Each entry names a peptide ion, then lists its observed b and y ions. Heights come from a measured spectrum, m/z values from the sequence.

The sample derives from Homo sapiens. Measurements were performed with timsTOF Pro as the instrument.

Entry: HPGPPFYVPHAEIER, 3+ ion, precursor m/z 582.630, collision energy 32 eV
[235.119, 39] "b2"
[292.140, 39] "b3"
[377.696, 100] "y6^2"
[389.193, 47] "b4"
[417.246, 36] "y3"
[426.222, 51] "y7^2"
[546.288, 29] "y4"
[617.325, 65] "y5"
[633.314, 15] "b6"
[679.349, 52] "y11^2"
[727.875, 41] "y12^2"
[754.384, 30] "y6"
[756.386, 44] "y13^2"
[786.386, 29] "b14^2"
[796.378, 38] "b7"
[804.912, 55] "y14^2"
[851.437, 96] "y7"
[895.446, 24] "b8"
[950.505, 65] "y8"
[1113.569, 36] "y9"
[1260.637, 35] "y10"
[1357.690, 23] "y11"

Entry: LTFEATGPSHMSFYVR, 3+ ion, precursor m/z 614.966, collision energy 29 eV
[274.187, 21] "y2"
[362.207, 30] "b3"
[470.229, 30] "y7^2"
[491.250, 34] "b4"
[562.271, 55] "y9^2"
[584.319, 32] "y4"
[590.782, 32] "y10^2"
[641.306, 33] "y11^2"
[671.351, 23] "y5"
[676.824, 69] "y12^2"
[741.346, 100] "y13^2"
[785.356, 46] "b14^2"
[802.392, 99] "y6"
[814.880, 42] "y14^2"
[865.404, 34] "y15^2"
[939.451, 16] "y7"
[1026.483, 22] "y8"
[1123.535, 24] "y9"
[1180.557, 36] "y10"
[1281.604, 35] "y11"
[1352.642, 21] "y12"

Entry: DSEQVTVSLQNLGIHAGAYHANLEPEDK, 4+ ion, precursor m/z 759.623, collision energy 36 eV
[262.140, 72] "y2"
[332.109, 6] "b3"
[460.167, 63] "b4"
[488.235, 50] "y4"
[559.236, 45] "b5"
[617.278, 26] "y5"
[643.804, 100] "y11^2"
[660.284, 76] "b6"
[672.315, 69] "y12^2"
[707.833, 57] "y13^2"
[730.362, 65] "y6"
[776.363, 34] "y14^2"
[844.405, 52] "y7"
[861.416, 70] "y16^2"
[915.442, 66] "y8"
[917.958, 56] "y17^2"
[959.468, 32] "b9"
[974.979, 65] "y18^2"
[1039.009, 80] "y19^2"
[1052.501, 46] "y9"
[1095.551, 84] "y20^2"
[1096.540, 56] "b21^2"
[1139.067, 90] "y21^2"
[1215.564, 55] "y10"
[1343.623, 31] "y12"
[1484.759, 55] "b14"

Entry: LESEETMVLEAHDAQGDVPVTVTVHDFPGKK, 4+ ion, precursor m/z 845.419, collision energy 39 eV
[243.134, 95] "b2"
[330.166, 59] "b3"
[514.780, 44] "y9^2"
[576.350, 51] "y5"
[588.251, 46] "b5"
[614.838, 63] "y11^2"
[685.319, 6] "b12^2"
[689.299, 52] "b6"
[691.377, 45] "y6"
[712.898, 83] "y13^2"
[762.433, 53] "y14^2"
[828.436, 40] "y7"
[842.380, 55] "b15^2"
[927.505, 83] "y8"
[928.404, 44] "b17^2"
[1005.518, 50] "y19^2"
[1028.552, 60] "y9"
[1032.492, 38] "b9"
[1074.048, 32] "y20^2"
[1109.566, 76] "y21^2"
[1127.621, 37] "y10"
[1174.088, 34] "y22^2"
[1226.581, 29] "b23^2"
[1228.668, 25] "y11"
[1280.164, 100] "y24^2"
[1345.684, 42] "y25^2"
[1396.208, 34] "y26^2"
[1424.790, 38] "y13"

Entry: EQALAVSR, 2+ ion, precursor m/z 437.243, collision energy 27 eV
[262.151, 28] "y2"
[329.146, 17] "b3"
[361.219, 39] "y3"
[432.257, 34] "y4"
[545.341, 49] "y5"
[616.378, 100] "y6"
[744.436, 32] "y7"

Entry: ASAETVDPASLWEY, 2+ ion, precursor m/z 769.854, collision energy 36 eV
[311.124, 85] "y2"
[359.156, 75] "b4"
[460.204, 55] "b5"
[497.203, 90] "y3"
[559.272, 100] "b6"
[610.287, 8] "y4"
[674.299, 76] "b7"
[697.319, 60] "y5"
[768.356, 63] "y6"
[842.389, 41] "b9"
[865.409, 81] "y7"
[929.421, 53] "b10"
[980.436, 97] "y8"
[1042.505, 18] "b11"
[1228.584, 40] "b12"
[1357.627, 92] "b13"

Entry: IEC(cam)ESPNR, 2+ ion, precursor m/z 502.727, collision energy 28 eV
[386.215, 29] "y3"
[403.165, 31] "b3"
[473.247, 100] "y4"
[602.289, 29] "y5"
[762.320, 28] "y6"
[891.362, 42] "y7"

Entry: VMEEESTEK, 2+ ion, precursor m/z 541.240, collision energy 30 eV
[231.116, 75] "b2"
[377.203, 38] "y3"
[593.278, 41] "y5"
[722.320, 48] "y6"
[851.363, 100] "y7"
[982.403, 21] "y8"

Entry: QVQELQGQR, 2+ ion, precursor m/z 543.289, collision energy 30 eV
[303.178, 72] "y2"
[356.193, 95] "b3"
[360.199, 52] "y3"
[488.258, 93] "y4"
[601.342, 75] "y5"
[730.384, 89] "y6"
[783.400, 100] "b7"
[858.443, 80] "y7"
[957.511, 91] "y8"

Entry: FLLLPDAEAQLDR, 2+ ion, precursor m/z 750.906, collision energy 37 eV
[261.160, 93] "b2"
[374.244, 97] "b3"
[487.328, 100] "b4"
[602.326, 36] "y5"
[731.368, 52] "y6"
[802.405, 31] "y7"
[917.432, 38] "y8"
[1014.485, 78] "y9"
[1098.583, 17] "b10"
[1127.569, 56] "y10"
[1240.653, 94] "y11"